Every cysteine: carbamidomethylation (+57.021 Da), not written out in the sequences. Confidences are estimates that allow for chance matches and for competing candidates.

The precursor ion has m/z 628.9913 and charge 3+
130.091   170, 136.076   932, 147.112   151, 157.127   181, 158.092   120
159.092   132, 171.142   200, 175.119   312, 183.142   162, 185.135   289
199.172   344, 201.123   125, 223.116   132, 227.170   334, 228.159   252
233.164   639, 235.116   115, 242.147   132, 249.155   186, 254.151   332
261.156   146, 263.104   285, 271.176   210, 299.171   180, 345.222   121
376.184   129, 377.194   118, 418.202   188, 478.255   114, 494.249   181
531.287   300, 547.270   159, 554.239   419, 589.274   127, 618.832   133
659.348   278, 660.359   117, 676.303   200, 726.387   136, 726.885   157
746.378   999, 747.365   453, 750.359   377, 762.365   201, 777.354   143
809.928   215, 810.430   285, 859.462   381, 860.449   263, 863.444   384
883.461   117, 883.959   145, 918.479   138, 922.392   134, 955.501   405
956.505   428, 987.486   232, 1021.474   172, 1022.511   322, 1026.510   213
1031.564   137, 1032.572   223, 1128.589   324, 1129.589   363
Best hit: EMHGVPVIYLSQLNER, confident
Modifications: none | Precursor mass error: -2.3 ppm | Intensity explained: 33% | Cleavages seen: 9 of 15 | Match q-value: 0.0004 | Protein match: UDP-N-acetylmuramoyl-L-alanyl-D-glutamate--2,6-diaminopimelate ligase (murE, Q8X9Z2) | Position in protein: 78-93
Labelled peaks: imm(Y) (136.08), y1-NH3 (158.09), y1 (175.12), int GVP (254.15), y3 (418.20), y4 (531.29), b5 (554.24), y5 (659.35), y6 (746.38), b7 (750.36), y7 (859.46), b8 (863.44), b9 (1026.51)

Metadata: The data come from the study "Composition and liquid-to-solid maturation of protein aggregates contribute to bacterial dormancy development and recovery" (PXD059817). Biological source: Escherichia coli. The sample: material: cells; extract: insoluble protein aggregates (detergent-washed pellet). Proteins were digested with trypsin. MS instrument: Q Exactive HF.